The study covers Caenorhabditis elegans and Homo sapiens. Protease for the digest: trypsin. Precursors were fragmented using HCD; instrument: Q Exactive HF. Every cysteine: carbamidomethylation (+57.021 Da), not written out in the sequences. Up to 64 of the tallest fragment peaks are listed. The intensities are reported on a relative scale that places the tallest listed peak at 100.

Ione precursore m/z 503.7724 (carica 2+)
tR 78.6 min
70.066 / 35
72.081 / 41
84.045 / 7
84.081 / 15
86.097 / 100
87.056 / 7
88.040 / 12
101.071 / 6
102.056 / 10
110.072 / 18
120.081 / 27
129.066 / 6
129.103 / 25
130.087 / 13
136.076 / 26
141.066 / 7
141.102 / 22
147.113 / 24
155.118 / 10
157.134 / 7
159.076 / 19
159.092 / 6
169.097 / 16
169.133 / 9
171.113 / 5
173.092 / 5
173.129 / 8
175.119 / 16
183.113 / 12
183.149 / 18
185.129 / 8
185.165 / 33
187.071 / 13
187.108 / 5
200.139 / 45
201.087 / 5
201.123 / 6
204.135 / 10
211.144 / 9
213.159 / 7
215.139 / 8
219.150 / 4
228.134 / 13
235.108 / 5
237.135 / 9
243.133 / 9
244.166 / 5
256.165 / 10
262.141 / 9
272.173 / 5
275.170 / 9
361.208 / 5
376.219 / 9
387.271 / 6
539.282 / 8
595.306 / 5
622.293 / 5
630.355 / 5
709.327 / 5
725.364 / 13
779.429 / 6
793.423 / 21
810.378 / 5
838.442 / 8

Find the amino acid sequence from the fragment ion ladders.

Charge 2+ and m/z 503.7724 put the neutral mass of the precursor at 1005.530 Da.

y ions: C-terminus first, starting mass water plus a proton (19.018):
y1 147.113: +128.095 = K
y2 204.135: +57.022 = G
y3 275.170: +71.035 = A
y4 376.219: +101.049 = T
y5 539.282: +163.063 = Y
y6 725.364: +186.082 = W
y7 838.442: +113.078 = L/I
The last y ion falls 168.10 short of MH+, which corresponds to possibly A + P (order not shown)

The steps fix [gap 168.10]LWYTAGK, where a mass stands for residues that they leave open. Leu and Ile weigh the same, so both are written L.

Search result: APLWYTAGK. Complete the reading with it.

The gap of 168.10 is AP, calculated 168.090.
Total: 1005.528 Da calculated, 1005.530 Da from the precursor.

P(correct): 0.99
Labelled peaks: 70.07: imm P; 84.08: imm K-NH3; 86.10: imm L/I; 129.10: y1-H2O+; 130.09: y1-NH3+; 136.08: imm Y; 141.10: a2+; 147.11: y1+; 159.09: imm W; 169.10: b2+; 187.11: y2-NH3+; 204.14: y2+; 275.17: y3+; 376.22: y4+; 539.28: y5+; 725.36: y6+; 838.44: y7+